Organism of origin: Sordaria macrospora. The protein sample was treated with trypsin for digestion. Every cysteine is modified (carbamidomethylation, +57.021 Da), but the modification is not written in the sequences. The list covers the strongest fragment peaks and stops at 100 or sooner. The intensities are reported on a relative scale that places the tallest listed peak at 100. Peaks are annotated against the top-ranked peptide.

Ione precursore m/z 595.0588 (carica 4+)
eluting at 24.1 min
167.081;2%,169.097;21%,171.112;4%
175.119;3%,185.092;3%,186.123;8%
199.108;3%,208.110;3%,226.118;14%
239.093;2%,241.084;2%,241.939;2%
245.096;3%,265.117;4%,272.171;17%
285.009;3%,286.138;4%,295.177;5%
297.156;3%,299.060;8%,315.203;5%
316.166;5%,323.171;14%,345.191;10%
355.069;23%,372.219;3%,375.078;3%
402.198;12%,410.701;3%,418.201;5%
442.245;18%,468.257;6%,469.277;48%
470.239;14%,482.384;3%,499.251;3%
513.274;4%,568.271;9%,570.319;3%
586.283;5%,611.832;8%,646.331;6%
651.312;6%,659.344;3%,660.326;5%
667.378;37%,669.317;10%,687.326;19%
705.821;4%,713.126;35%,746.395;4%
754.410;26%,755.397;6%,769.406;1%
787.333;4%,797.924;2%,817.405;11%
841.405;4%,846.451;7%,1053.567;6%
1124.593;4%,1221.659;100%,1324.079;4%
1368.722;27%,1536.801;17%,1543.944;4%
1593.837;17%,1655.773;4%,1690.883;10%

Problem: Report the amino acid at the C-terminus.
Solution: Lysine (K).

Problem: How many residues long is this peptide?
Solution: Length: 25 residues.

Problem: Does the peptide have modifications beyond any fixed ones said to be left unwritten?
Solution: None.

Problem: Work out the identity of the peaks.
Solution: internal SP-H2O 167.081; b2-NH3 169.097; internal TP-CO 171.112; internal SP 185.092; b2 186.123; internal TP 199.108; internal GPA 226.118; internal PST 286.138; b3-H2O 297.156; y3 315.203; internal PAF 316.166; internal PGPA 323.171; y4 372.219; b4 402.198; internal PAGNK 468.257; y5 469.277; internal PGPAF 470.239; b5 499.251; b6-H2O 568.271; y6 570.319; b6 586.283; y21+++ 659.344; y7 667.378; b7-H2O 669.317; b7 687.326; y8 754.410; b9 841.405; y11 1053.567; y12 1124.593; y13 1221.659; y14 1368.722; y16 1536.801; y17 1593.837; y18 1690.883

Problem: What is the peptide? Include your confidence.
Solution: GKESPSTPGPAFPAGNKSPTPGPAK 99%

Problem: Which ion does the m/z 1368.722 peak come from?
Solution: The annotation at m/z 1368.722 is y14, which stands for the last 14 residues (FPAGNKSPTPGPAK), charge 1+.